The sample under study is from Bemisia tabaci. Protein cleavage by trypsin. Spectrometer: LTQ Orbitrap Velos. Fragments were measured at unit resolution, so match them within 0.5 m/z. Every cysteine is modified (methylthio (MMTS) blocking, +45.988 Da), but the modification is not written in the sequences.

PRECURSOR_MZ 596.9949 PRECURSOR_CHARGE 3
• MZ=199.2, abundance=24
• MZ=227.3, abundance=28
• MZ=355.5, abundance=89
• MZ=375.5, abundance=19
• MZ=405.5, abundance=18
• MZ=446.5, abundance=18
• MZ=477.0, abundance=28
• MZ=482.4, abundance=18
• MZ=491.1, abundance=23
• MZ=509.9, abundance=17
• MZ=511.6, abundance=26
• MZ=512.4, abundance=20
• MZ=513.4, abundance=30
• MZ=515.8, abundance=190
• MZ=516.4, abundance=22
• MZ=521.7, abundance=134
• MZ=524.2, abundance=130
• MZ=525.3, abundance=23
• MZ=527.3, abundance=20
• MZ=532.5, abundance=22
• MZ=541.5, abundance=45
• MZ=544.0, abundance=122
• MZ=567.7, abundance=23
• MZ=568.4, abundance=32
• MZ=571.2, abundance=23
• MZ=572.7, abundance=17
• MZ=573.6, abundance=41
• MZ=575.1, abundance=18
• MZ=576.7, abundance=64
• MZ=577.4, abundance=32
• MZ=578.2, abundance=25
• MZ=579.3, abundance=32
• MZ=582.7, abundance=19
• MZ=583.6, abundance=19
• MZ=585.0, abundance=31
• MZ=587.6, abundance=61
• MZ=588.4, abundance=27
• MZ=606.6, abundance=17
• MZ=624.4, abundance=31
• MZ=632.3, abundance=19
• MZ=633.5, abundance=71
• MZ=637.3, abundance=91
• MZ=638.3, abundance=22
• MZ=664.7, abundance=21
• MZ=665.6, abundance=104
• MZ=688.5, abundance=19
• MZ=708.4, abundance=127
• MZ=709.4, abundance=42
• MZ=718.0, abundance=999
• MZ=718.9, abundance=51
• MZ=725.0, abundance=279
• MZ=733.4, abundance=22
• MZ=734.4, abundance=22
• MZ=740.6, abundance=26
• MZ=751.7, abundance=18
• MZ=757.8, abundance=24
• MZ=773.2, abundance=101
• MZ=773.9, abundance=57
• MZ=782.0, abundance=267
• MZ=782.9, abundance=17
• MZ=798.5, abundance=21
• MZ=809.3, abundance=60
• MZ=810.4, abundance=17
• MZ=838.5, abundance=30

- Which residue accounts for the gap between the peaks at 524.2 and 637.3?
  The gap is 113.1, which matches leucine or isoleucine (L/I), residue mass 113.1.

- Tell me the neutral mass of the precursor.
  1787.963 Da [(m/z − 1.00728) × 3].

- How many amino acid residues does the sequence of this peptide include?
  A total of 16 residues.

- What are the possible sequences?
  LLQPTADKITAICSLR (prob. 99%)

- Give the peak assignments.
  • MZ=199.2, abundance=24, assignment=a2
• MZ=227.3, abundance=28, assignment=b2
• MZ=355.5, abundance=89, assignment=unassigned
• MZ=375.5, abundance=19, assignment=unassigned
• MZ=405.5, abundance=18, assignment=unassigned
• MZ=446.5, abundance=18, assignment=unassigned
• MZ=477.0, abundance=28, assignment=unassigned
• MZ=482.4, abundance=18, assignment=unassigned
• MZ=491.1, abundance=23, assignment=unassigned
• MZ=509.9, abundance=17, assignment=unassigned
• MZ=511.6, abundance=26, assignment=unassigned
• MZ=512.4, abundance=20, assignment=unassigned
• MZ=513.4, abundance=30, assignment=unassigned
• MZ=515.8, abundance=190, assignment=unassigned
• MZ=516.4, abundance=22, assignment=unassigned
• MZ=521.7, abundance=134, assignment=y14³⁺
• MZ=524.2, abundance=130, assignment=y4
• MZ=525.3, abundance=23, assignment=y4 iso1
• MZ=527.3, abundance=20, assignment=unassigned
• MZ=532.5, abundance=22, assignment=unassigned
• MZ=541.5, abundance=45, assignment=b10²⁺
• MZ=544.0, abundance=122, assignment=unassigned
• MZ=567.7, abundance=23, assignment=unassigned
• MZ=568.4, abundance=32, assignment=unassigned
• MZ=571.2, abundance=23, assignment=unassigned
• MZ=572.7, abundance=17, assignment=unassigned
• MZ=573.6, abundance=41, assignment=unassigned
• MZ=575.1, abundance=18, assignment=unassigned
• MZ=576.7, abundance=64, assignment=unassigned
• MZ=577.4, abundance=32, assignment=unassigned
• MZ=578.2, abundance=25, assignment=unassigned
• MZ=579.3, abundance=32, assignment=unassigned
• MZ=582.7, abundance=19, assignment=unassigned
• MZ=583.6, abundance=19, assignment=unassigned
• MZ=585.0, abundance=31, assignment=unassigned
• MZ=587.6, abundance=61, assignment=unassigned
• MZ=588.4, abundance=27, assignment=unassigned
• MZ=606.6, abundance=17, assignment=unassigned
• MZ=624.4, abundance=31, assignment=b6
• MZ=632.3, abundance=19, assignment=unassigned
• MZ=633.5, abundance=71, assignment=b12²⁺
• MZ=637.3, abundance=91, assignment=y5
• MZ=638.3, abundance=22, assignment=y5 iso1
• MZ=664.7, abundance=21, assignment=unassigned
• MZ=665.6, abundance=104, assignment=unassigned
• MZ=688.5, abundance=19, assignment=unassigned
• MZ=708.4, abundance=127, assignment=y6
• MZ=709.4, abundance=42, assignment=y6 iso1
• MZ=718.0, abundance=999, assignment=y13²⁺
• MZ=718.9, abundance=51, assignment=unassigned
• MZ=725.0, abundance=279, assignment=unassigned
• MZ=733.4, abundance=22, assignment=unassigned
• MZ=734.4, abundance=22, assignment=unassigned
• MZ=740.6, abundance=26, assignment=unassigned
• MZ=751.7, abundance=18, assignment=unassigned
• MZ=757.8, abundance=24, assignment=unassigned
• MZ=773.2, abundance=101, assignment=unassigned
• MZ=773.9, abundance=57, assignment=unassigned
• MZ=782.0, abundance=267, assignment=y14²⁺
• MZ=782.9, abundance=17, assignment=unassigned
• MZ=798.5, abundance=21, assignment=unassigned
• MZ=809.3, abundance=60, assignment=unassigned
• MZ=810.4, abundance=17, assignment=unassigned
• MZ=838.5, abundance=30, assignment=y15²⁺

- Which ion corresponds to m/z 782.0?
  m/z 782.0, ion y14²⁺, the last 14 residues (QPTADKITAICSLR), charge 2+.

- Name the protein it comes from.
  Adenylyl cyclase-associated protein (BEMITA_LOCUS1796, A0A9P0A2S8), residues 64 to 79.

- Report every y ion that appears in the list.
  y4, y5, y6, y13, y14 and y15.

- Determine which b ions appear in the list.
  b2, b6, b10 and b12.